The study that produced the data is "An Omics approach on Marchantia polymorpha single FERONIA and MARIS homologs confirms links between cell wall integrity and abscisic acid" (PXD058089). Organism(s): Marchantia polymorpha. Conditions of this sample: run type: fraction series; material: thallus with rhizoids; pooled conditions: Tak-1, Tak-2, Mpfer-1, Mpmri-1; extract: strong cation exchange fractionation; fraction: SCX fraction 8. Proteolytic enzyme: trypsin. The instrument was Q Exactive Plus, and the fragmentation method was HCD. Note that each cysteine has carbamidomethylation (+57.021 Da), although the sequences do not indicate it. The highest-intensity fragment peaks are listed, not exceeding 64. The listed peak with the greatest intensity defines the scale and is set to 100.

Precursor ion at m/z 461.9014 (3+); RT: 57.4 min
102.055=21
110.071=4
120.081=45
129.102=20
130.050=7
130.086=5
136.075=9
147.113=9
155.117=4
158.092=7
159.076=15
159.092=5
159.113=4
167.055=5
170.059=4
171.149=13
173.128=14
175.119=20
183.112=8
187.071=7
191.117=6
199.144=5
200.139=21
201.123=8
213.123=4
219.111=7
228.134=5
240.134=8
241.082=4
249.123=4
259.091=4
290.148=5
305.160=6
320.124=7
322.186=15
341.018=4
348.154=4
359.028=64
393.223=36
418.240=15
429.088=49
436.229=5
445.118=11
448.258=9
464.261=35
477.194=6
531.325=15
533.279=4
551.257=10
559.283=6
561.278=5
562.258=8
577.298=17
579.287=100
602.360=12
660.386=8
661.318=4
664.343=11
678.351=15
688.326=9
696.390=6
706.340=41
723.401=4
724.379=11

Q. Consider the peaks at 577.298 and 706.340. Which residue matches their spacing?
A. A gap of 129.042 fits glutamate (E), residue mass 129.043.

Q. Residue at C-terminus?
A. The residue is arginine (R).

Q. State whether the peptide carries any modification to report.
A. Yes. Mods: deamidation on N8.

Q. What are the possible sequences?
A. KTFAEEVN(+0.98)AAFR
How sure: near certain

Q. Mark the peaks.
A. 175.119 y1, 322.186 y2, 393.223 y3, 464.261 y4, 579.287 y5, 290.148 y5 2+, 678.351 y6, 448.258 b4, 577.298 b5, 706.340 b6, 158.092 y1-NH3, 305.160 y2-NH3, 562.258 y5-NH3, 213.123 b2-NH3, 559.283 b5-H2O, 688.326 b6-H2O, 159.076 int(N(+0.98)A-CO), 187.071 int(N(+0.98)A), 191.117 int(FA-CO), 219.111 int(FA), 241.082 int(EE-H2O), 249.123 int(TF), 259.091 int(EE), 348.154 int(FAE), 477.194 int(FAEE), 102.055 imm. E, 120.081 imm. F

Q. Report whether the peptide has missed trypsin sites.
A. The peptide has 1, after K1.

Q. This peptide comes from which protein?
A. Glyceraldehyde-3-phosphate dehydrogenase (AXG93_4577s1050, A0A176W4W7), residues 319 to 330.

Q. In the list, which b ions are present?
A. b4, b5 and b6.

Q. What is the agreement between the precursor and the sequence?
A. Since the calculated m/z is 461.9016, the error works out to -0.5 ppm.